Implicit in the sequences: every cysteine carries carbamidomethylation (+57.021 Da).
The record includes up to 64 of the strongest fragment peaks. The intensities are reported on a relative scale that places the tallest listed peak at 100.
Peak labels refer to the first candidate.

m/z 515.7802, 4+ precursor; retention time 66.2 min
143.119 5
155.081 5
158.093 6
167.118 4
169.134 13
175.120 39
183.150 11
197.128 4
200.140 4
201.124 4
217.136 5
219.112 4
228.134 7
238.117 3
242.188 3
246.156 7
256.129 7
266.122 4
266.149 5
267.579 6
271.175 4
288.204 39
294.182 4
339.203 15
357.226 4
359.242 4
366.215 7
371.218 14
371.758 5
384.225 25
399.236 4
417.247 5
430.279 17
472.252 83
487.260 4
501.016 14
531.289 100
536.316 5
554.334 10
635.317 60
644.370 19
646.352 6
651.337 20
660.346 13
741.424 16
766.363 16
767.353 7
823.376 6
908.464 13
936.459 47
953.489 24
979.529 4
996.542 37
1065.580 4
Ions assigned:
175.12	y1
288.20	y2
417.25	y3
531.29	y4
266.15	y4 2+
644.37	y5
741.42	y6
371.22	y6 2+
996.54	y9
357.23	b3
472.25	b4
635.32	b5
766.36	b6
823.38	b7
936.46	b8
660.35	b12 2+
158.09	y1-NH3
271.18	y2-NH3
399.24	y3-H2O
979.53	y9-NH3
651.34	b12-H2O 2+
908.46	a8
155.08	internal-PG
200.14	internal-LN-CO
201.12	internal-SL
228.13	internal-LN
238.12	internal-PGT-H2O
242.19	internal-LK
256.13	internal-PGT
384.23	internal-KPGT
Best hit: RSLDYMGLKPGTPLNEIR
Reliability: 99%
PTMs: none
Molecular formula: C90H150N26O27S
Calculated mass: 2059.0884 Da
Mass error: +1.6 ppm
Explained intensity: 76%
Protein: 3-isopropylmalate dehydratase large subunit (leuC, A1B513)
Observed mass: 2059.092 Da
Stretches of unproven order: R1-L3, P10-T12

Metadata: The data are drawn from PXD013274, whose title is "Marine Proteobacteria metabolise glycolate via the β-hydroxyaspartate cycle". Sample from Paracoccus denitrificans PD1222. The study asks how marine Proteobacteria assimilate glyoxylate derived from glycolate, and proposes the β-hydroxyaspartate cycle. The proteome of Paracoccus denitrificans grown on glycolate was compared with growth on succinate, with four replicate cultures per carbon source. Conditions of this sample: strain: PD1222; material: cells; time: mid-exponential phase; extract: SDS lysate, tryptic peptides (SP3). Proteins were subjected to digestion with trypsin. The mass spectrometer was Q Exactive.